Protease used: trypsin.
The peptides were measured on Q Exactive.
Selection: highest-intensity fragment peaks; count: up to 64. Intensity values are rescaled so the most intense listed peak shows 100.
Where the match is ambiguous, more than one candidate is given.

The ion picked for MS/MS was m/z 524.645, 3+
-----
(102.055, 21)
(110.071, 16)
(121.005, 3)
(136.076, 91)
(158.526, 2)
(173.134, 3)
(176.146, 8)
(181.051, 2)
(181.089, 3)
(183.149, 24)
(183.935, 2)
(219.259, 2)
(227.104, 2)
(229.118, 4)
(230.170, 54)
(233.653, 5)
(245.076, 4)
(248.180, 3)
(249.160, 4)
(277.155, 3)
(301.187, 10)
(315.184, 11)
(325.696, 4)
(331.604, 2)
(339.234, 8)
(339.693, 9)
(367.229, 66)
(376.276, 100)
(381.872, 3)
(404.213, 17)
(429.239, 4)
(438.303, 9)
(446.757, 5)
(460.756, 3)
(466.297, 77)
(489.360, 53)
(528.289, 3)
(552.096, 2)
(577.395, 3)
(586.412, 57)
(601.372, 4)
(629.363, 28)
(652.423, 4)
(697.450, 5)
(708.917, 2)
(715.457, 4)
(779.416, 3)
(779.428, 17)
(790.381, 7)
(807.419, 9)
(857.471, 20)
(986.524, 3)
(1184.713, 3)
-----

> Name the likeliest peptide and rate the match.
[TMT6plex]-HVYLDEPIK[TMT6plex]
P(correct): 0.99

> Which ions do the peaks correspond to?
376.276 is y1, 489.360 is y2, 586.412 is y3, 715.457 is y4, 367.229 is b1, 466.297 is b2, 233.653 is b2(2+), 629.363 is b3, 315.184 is b3(2+), 857.471 is b5, 429.239 is b5(2+), 697.450 is y4-18, 339.234 is a1, 438.303 is a2, 601.372 is a3, 227.104 is EP internal, 229.118 is LD internal, 245.076 is DE internal, 249.160 is YL-28 internal, 277.155 is YL internal, 102.055 is imm E, 110.071 is imm H, 136.076 is imm Y, 230.170 is whole tag